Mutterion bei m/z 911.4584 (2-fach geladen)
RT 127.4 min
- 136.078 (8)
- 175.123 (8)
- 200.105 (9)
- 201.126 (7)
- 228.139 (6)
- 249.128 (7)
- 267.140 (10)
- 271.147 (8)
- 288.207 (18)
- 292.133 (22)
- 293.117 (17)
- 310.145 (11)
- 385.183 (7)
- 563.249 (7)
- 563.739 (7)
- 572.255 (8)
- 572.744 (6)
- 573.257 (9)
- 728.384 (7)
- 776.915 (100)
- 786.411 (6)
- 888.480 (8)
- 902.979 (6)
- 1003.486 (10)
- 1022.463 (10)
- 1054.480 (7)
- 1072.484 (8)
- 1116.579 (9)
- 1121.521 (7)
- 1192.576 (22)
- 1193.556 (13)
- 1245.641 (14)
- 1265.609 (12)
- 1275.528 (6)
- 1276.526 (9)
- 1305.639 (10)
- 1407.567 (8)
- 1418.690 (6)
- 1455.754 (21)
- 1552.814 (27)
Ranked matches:
#1 TVDLQDAEEAVELVQY | fair, 70%
Measured neutral mass: 1820.902 Da
Fragment matches: imm(Y) = 136.078, b(2) = 201.126, y(2)-NH3 = 293.117, y(2) = 310.145, b(10)-H2O = 1054.480, b(10) = 1072.484, y(11) = 1265.609

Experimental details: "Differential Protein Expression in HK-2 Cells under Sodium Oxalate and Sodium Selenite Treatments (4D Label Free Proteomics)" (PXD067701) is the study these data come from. Derived from Homo sapiens. Sample details: strain: HK-2; material: cells; treatment: sodium oxalate. Protease: trypsin. Acquisition details: instrument Q Exactive, fragmentation HCD.